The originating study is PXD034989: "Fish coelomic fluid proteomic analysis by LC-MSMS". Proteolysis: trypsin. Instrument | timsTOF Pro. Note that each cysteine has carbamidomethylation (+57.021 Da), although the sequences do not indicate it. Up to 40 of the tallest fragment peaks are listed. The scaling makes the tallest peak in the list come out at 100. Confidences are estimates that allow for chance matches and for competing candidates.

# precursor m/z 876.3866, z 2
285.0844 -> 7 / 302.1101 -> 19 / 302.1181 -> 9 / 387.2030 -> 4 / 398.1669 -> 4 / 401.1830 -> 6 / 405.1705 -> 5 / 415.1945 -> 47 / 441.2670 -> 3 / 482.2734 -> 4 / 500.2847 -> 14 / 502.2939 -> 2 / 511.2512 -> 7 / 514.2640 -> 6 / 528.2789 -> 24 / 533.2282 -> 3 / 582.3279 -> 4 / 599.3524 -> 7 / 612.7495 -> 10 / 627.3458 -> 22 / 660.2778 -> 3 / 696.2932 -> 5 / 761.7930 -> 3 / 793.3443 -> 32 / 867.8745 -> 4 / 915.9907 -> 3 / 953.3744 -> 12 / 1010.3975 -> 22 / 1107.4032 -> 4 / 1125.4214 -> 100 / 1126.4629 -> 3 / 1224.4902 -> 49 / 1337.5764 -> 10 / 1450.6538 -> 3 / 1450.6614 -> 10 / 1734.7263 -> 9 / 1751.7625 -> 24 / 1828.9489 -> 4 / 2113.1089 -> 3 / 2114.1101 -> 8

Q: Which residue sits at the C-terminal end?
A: Arginine, symbol R.

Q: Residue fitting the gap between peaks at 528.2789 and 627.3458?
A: The interval measures 99.0669 and matches valine (V), residue mass 99.0684.

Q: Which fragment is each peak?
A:
- y3, 405.17
- y4, 533.23
- y5, 696.29
- y6, 793.34
- y7, 953.37
- y8, 1010.40
- y9, 1125.42
- y10, 1224.49
- y10++, 612.75
- y11, 1337.58
- y12, 1450.66
- b2, 302.11
- b3, 415.19
- b4, 528.28
- b5, 627.35
- y9-H2O, 1107.40
- y11-H2O++, 660.28
- a3, 387.20
- a4, 500.28
- a5, 599.35
- p-NH3++, 867.87
- p, 1751.76
- int DLLV, 441.27

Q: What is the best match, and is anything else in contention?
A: WDLLVDGCPYQDDR - confident